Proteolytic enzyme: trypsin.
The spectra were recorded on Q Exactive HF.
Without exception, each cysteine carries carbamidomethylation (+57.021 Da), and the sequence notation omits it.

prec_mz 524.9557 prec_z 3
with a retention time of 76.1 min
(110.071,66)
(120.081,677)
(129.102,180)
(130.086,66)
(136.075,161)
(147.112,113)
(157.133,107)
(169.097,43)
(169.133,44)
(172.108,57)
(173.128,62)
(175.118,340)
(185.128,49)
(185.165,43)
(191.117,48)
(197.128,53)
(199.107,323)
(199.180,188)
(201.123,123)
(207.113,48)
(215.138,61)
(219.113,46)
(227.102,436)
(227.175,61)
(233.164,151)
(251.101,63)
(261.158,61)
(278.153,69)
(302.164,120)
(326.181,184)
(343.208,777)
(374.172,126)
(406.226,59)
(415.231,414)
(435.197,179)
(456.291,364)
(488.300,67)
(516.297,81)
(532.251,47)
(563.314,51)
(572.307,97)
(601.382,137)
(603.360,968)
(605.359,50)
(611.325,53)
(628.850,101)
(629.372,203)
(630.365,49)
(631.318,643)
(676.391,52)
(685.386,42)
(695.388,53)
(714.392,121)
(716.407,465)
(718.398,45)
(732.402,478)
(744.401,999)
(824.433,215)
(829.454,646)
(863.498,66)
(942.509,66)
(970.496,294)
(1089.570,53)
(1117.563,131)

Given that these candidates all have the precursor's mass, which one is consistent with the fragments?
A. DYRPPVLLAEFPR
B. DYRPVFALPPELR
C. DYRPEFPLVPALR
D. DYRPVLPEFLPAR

Selected: D, DYRPVLPEFLPAR.

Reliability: 0.99
Fragment annotation:
175.118: y1
343.208: y3
172.108: y3++
456.291: y4
603.360: y5
732.402: y6
829.454: y7
415.231: y7++
435.197: b3
532.251: b4
631.318: b5
744.401: b6
970.496: b8
1117.563: b9
326.181: y3-NH3
714.392: y6-H2O
406.226: y7-H2O++
824.433: b7-NH3
251.101: a2
716.407: a6
1089.570: a9
169.097: PA internal
169.133: PV-CO internal
197.128: PV internal
199.107: PE-CO internal
227.102: PE internal
233.164: FL-CO internal
261.158: FL internal
374.172: PEF internal
120.081: Imm-F
136.075: Imm-Y